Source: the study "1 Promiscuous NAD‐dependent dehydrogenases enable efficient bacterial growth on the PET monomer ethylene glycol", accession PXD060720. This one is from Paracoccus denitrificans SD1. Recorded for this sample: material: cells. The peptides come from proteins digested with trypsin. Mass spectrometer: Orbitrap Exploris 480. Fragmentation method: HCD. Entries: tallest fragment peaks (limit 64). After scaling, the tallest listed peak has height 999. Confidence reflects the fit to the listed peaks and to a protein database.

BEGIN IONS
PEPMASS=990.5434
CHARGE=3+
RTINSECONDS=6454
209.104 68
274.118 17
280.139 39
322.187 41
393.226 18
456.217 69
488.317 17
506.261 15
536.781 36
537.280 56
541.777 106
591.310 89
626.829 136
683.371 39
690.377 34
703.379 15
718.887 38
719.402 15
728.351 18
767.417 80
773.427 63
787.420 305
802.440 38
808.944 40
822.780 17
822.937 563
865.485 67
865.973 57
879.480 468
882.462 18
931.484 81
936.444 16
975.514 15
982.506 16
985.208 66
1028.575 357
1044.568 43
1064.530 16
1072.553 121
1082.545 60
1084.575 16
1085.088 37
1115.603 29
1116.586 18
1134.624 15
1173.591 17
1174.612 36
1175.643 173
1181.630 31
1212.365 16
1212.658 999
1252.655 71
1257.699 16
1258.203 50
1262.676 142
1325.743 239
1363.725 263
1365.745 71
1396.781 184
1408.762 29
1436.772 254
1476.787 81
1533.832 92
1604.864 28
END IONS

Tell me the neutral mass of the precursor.
M = (m/z − 1.00728) × 3 = 2968.608 Da.

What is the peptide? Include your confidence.
RSPDLALEEAVALAHALPAIEVTGAEVAR
Posterior probability: 99%

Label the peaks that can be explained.
int. AH (209.104); int. AHA (280.139); int. LAH (322.187); int. ALAH (393.226); b4 (456.217); b9^2 (506.261); b10^2 (541.777); b11^2 (591.310); b12^2 (626.829); b13^2 (683.371); y14-NH3^2 (690.377); y7 (703.379); b14^2 (718.887); y15^2 (767.417); b15^2 (787.420); y8 (802.440); b16^2 (822.937); b17^2 (879.480); b8 (882.462); y9 (931.484); y10 (1044.568); b10-H2O (1064.530); b10 (1082.545); y11 (1115.603); b23-H2O^2 (1175.643); y12 (1212.658); b12 (1252.655); y25^2 (1257.699); y13 (1325.743); y27^2 (1363.725); b13 (1365.745); y14 (1396.781); b14 (1436.772); y15 (1533.832); y16 (1604.864)